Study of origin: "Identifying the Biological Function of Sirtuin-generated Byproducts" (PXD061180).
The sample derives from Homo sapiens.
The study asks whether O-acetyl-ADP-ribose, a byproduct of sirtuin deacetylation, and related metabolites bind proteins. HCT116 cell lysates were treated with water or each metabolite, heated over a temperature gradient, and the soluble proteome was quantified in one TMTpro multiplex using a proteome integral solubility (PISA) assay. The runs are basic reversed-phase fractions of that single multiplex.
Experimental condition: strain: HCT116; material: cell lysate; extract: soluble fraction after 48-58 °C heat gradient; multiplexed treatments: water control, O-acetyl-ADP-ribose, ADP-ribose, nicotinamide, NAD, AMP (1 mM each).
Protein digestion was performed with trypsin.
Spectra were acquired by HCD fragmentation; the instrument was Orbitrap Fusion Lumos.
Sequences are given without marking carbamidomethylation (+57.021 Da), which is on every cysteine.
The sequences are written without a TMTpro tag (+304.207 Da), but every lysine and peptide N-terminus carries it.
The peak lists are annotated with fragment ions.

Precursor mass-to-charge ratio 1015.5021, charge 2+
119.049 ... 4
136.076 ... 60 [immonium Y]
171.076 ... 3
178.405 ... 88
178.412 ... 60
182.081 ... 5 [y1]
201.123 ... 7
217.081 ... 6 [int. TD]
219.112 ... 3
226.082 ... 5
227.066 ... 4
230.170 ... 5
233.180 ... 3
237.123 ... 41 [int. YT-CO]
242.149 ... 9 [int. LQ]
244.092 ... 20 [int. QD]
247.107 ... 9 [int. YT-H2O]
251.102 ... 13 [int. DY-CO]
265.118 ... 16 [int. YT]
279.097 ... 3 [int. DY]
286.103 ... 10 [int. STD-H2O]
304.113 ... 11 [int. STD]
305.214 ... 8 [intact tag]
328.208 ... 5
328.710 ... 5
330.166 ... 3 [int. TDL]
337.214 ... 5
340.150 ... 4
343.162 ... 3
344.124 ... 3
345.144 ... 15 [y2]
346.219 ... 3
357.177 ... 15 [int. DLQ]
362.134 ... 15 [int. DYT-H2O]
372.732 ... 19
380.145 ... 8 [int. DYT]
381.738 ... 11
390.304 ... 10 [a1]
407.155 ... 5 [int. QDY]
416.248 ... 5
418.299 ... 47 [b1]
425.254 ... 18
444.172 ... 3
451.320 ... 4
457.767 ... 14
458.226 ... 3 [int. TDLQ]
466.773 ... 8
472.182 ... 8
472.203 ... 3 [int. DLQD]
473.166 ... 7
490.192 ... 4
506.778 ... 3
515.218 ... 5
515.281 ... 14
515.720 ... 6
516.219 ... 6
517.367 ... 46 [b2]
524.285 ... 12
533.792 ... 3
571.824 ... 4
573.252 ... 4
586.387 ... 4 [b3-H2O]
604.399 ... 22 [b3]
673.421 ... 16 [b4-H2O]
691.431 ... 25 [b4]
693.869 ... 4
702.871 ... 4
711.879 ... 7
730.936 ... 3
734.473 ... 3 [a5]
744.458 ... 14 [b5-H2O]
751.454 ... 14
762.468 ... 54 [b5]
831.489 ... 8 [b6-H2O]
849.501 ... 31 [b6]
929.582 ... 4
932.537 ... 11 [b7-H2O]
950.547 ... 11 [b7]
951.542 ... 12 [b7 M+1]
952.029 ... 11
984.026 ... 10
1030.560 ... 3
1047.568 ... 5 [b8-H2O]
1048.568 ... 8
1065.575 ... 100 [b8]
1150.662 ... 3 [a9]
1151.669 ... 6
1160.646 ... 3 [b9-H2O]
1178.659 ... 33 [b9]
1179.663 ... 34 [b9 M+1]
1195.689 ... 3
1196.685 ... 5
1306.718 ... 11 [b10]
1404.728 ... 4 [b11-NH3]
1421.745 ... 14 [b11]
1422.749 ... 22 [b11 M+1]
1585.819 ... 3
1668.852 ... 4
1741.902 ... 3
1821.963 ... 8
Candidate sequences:
1. IVSSASTDLQDYTYY, 0.99
Precursor error: +2.2 ppm | Matched intensity: 64% | From protein: AP-2 complex subunit alpha-1 (AP2A1, O95782) | Organism: Homo sapiens | Observed mass: 2028.990 Da | Cleavage: one end was not made by the enzyme